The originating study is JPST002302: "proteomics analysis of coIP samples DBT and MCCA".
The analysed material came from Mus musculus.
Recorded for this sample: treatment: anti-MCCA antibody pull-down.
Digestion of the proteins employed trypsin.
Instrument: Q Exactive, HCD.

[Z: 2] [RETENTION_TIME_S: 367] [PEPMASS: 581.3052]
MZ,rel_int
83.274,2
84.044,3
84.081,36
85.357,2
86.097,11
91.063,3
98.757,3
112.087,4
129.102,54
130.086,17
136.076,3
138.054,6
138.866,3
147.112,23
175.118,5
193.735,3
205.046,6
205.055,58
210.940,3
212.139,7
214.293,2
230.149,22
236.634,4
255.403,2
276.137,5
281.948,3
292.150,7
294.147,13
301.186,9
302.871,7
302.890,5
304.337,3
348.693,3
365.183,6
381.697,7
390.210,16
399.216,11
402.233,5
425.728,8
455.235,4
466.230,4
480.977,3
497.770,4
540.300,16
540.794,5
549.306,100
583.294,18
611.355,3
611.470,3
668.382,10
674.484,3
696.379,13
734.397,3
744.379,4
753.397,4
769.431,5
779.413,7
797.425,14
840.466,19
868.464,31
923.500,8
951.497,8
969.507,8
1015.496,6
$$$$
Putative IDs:
* (ac)-RQQQLTAM(ox)K | 60%
Assignments:
| m/z | ion |
|---|---|
| 549.31 | precursor-CH4SO^2+ |
| 129.10 | y1-H2O |
| 84.08 | K-NH3 immonium |
| 868.46 | b7 |
| 147.11 | y1 |
| 230.15 | y2-CH4SO |
| 840.47 | a7 |
| 583.29 | b4 |
| 130.09 | y1-NH3 |
| 390.21 | b6-H2O^2+ |
| 797.43 | b6 |
| 294.15 | y2 |
| 696.38 | b5 |
| 86.10 | L/I immonium |
| 399.22 | b6^2+ |
| 668.38 | a5 |
| 301.19 | y3-CH4SO |
| 951.50 | b8-CH4SO |
| 425.73 | b7-H2O^2+ |
| 292.15 | b4^2+ |
| 779.41 | b6-H2O |
| 1015.50 | b8 |
| 365.18 | y3 |
| 402.23 | y4-CH4SO |
| 769.43 | a6 |
| 276.14 | y2-H2O |
| 455.24 | b3 |
| 466.23 | y4 |
| 112.09 | R-NH3 immonium |
| 84.04 | Q-NH3 immonium |
| 348.69 | b5^2+ |